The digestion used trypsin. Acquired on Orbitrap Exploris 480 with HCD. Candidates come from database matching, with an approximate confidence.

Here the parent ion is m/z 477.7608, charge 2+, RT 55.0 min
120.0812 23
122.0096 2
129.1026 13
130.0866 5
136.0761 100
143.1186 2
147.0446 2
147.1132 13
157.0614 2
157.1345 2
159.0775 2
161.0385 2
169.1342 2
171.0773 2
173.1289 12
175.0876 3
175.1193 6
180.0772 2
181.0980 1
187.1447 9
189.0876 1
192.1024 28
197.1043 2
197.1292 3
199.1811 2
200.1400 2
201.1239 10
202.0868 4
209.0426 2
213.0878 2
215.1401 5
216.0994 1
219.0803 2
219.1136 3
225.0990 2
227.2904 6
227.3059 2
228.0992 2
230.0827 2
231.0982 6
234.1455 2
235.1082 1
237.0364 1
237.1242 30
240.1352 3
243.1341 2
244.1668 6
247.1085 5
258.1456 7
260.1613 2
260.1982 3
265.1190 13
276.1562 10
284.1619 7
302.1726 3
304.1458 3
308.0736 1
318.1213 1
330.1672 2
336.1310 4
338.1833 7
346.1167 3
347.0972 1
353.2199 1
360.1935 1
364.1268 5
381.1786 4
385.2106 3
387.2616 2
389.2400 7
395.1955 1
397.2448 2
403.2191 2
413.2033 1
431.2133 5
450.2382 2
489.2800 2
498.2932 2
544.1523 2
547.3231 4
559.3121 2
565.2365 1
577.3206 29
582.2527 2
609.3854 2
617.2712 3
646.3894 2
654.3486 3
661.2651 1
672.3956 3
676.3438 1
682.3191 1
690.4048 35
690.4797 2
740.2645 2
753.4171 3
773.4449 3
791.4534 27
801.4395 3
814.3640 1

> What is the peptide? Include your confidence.
YTITSLEK
ID confidence: secure, 99%

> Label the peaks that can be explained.
129.1026 -> y1-18, 130.0866 -> y1-17, 136.0761 -> immonium Y, 147.1132 -> y1, 171.0773 -> int. TS-18, 173.1289 -> int. SL-28, 187.1447 -> int. TI-28, 189.0876 -> int. TS, 197.1292 -> int. TI-18, 201.1239 -> int. SL, 215.1401 -> int. TI, 237.1242 -> a2, 243.1341 -> int. LE, 247.1085 -> b2-18, 258.1456 -> y2-18, 265.1190 -> b2, 276.1562 -> y2, 284.1619 -> int. ITS-18, 302.1726 -> int. ITS, 330.1672 -> int. SLE, 360.1935 -> b3-18, 389.2400 -> y3, 403.2191 -> int. TITS, 431.2133 -> int. TSLE, 559.3121 -> y5-18, 577.3206 -> y5, 672.3956 -> y6-18, 690.4048 -> y6, 773.4449 -> y7-18, 791.4534 -> y7

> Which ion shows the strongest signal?
What appears at m/z 136.0761 is immonium Y, namely the immonium ion of tyrosine.